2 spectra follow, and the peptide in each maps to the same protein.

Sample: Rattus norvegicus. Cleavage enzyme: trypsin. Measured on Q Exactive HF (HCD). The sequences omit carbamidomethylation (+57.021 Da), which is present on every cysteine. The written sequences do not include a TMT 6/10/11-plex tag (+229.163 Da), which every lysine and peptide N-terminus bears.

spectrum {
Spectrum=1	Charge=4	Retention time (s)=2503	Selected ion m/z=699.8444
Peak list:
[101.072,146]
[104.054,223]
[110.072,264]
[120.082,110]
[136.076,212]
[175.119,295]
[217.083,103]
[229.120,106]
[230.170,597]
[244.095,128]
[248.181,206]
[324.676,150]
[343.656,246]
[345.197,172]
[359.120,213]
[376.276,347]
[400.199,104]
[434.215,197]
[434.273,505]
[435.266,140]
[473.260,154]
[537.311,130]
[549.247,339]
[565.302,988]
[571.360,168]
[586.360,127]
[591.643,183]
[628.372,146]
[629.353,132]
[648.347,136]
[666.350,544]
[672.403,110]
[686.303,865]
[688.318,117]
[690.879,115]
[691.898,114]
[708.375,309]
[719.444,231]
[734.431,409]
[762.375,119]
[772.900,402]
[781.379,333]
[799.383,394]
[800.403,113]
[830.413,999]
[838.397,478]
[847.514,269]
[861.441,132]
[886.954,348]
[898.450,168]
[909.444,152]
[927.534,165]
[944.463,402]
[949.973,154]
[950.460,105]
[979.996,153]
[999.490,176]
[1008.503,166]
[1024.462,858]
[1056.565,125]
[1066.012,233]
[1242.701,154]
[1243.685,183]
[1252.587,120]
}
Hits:
- GFMTN[Deamidated]GADIDECKVIHDVCR	firm, 98%
What each peak is: 104.05 (imm(M)), 110.07 (imm(H)), 120.08 (imm(F)), 175.12 (y(1)+), 217.08 (int(TN[Deamidated])), 229.12 (int(DI)), 230.17 (tag ion), 244.10 (int(N[Deamidated]GA)), 343.66 (y(5)++), 359.12 (int(N[Deamidated]GAD)), 400.20 (y(6)++), 434.22 (y(3)+), 537.31 (a(3)+), 549.25 (y(4)+), 565.30 (b(3)+), 591.64 (y(12)+++), 628.37 (y(8)++), 648.35 (b(4)-H2O+), 666.35 (b(4)+), 686.30 (y(5)+), 708.38 (y(9)++), 772.90 (y(10)++), 781.38 (b(5)+), 799.38 (y(6)+), 830.41 (y(11)++), 838.40 (b(6)+), 886.95 (y(12)++), 898.45 (y(7)+), 909.44 (b(7)+), 944.46 (y(13)++), 949.97 (b(13)++), 980.00 (y(14)++), 999.49 (b(14)++), 1008.50 (y(15)++), 1024.46 (b(8)+), 1066.01 (y(16)++), 1252.59 (b(10)+)

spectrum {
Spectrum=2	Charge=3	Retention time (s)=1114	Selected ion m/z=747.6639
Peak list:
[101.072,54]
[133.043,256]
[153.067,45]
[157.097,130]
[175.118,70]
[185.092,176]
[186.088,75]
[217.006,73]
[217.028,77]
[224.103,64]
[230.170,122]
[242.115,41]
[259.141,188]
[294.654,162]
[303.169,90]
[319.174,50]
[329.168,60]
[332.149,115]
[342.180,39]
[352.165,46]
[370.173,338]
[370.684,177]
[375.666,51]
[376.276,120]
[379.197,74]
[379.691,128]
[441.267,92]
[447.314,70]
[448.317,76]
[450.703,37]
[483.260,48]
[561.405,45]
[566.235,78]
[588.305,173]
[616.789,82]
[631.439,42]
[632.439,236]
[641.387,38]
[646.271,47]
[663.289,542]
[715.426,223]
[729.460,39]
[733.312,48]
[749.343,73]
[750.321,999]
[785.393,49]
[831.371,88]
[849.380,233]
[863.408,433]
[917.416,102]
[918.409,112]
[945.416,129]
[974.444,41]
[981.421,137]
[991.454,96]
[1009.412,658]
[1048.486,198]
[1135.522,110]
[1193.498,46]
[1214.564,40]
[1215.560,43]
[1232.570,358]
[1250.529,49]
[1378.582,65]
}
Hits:
- PNM[Oxidation]CTCPSGQISPSCGSR	firm, 98%
What each peak is: 101.07 (imm(Q)), 133.04 (imm(C(cam))), 157.10 (int(PS-CO)), 175.12 (y(1)+), 185.09 (int(PS)), 186.09 (int(GQ)), 224.10 (int(PSG-H2O)), 230.17 (tag ion), 242.12 (int(PSG)), 319.17 (y(3)+), 332.15 (y(6)++), 370.17 (int(PSGQ)), 375.67 (y(7)++), 441.27 (b(2)+), 483.26 (int(PSGQI)), 566.24 (y(5)+), 588.31 (b(3)+), 616.79 (y(12)++), 646.27 (y(6)-NH3+), 663.29 (y(6)+), 750.32 (y(7)+), 831.37 (b(5)-H2O+), 849.38 (b(5)+), 863.41 (y(8)+), 945.42 (b(6)-CH4SO+), 974.44 (y(9)-NH3+), 981.42 (a(6)+), 991.45 (y(9)+), 1009.41 (b(6)+), 1048.49 (y(10)+), 1135.52 (y(11)+), 1193.50 (b(8)+), 1214.56 (y(12)-H2O+), 1215.56 (y(12)-H2O+ isotope), 1232.57 (y(12)+), 1250.53 (b(9)+), 1378.58 (b(10)+)

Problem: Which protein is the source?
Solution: Fibrillin-1 (Fbn1, A6HPX0).